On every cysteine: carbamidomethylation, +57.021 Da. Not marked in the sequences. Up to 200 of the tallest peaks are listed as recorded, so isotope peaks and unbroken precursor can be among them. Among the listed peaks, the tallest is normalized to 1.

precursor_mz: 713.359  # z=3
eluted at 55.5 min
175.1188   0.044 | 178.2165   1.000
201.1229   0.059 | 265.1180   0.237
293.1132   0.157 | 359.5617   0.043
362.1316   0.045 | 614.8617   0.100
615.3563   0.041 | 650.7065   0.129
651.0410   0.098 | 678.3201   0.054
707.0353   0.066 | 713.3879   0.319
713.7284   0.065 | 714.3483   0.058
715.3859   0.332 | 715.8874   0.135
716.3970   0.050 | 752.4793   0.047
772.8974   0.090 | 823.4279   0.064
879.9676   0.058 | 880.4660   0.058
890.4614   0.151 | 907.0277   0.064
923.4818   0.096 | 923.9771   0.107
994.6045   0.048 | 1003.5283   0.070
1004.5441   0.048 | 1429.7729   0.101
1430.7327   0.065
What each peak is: no assignments
Assignment: no reliable match

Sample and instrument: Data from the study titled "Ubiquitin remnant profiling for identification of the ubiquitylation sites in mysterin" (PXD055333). Sample: Homo sapiens. The sample: strain: HEK293T; material: cells; genotype: mysterin RING finger mutant (H4014N) overexpression; extract: K-ε-GG ubiquitin remnant peptide enrichment. The protease here was trypsin. The fragmentation method was HCD, and the measurements were made on Orbitrap Fusion Lumos.